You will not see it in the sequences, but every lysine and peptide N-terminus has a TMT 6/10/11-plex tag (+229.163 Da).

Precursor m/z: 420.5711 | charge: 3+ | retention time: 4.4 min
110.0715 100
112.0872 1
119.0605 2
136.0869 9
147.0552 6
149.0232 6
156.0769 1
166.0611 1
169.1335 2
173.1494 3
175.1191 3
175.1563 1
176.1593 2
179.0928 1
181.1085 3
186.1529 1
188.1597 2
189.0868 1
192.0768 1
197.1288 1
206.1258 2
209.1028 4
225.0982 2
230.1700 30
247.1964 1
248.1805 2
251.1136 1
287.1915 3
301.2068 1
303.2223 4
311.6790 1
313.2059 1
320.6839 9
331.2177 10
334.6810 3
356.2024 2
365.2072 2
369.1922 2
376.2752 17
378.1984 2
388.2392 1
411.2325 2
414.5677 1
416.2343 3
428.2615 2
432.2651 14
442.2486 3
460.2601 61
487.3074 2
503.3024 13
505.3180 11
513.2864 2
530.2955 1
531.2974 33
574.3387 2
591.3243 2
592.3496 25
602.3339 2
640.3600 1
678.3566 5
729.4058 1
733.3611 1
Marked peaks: y(1) (376.2752); y(2) (505.3180); y(3) (592.3496); y(4) (729.4058); y(4)++ (365.2072); b(1) (331.2177); b(2) (460.2601); b(3) (531.2974); b(4)++ (334.6810); b(5)++ (378.1984); y(2)-H2O (487.3074); y(3)-H2O (574.3387); y(4)-H2O++ (356.2024); b(2)-H2O (442.2486); b(3)-H2O (513.2864); b(5)-H2O++ (369.1922); a(1) (303.2223); a(2) (432.2651); a(3) (503.3024); parent-H2O+++ (414.5677); internal-AH-CO (181.1085); internal-AH (209.1028); internal-HS (225.0982); imm H (110.0715); whole tag (230.1700)
Candidates:
  TEAHSEK 99%
PTMs: only the fixed ones | Formula: C48[13C]8H92N12[15N]2O18 | Protein: MBD domain-containing protein (KIW84_077030, A0A9D5A341) | Organism: Pisum sativum | Neutral mass: 1258.691 Da | Residues whose order the peaks leave open: none

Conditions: Derived from Lathyrus oleraceus subsp. oleraceus. Experimental condition: material: seed protein isolate. Proteolysis was carried out with trypsin. The instrument was Q Exactive, and the fragmentation method was HCD.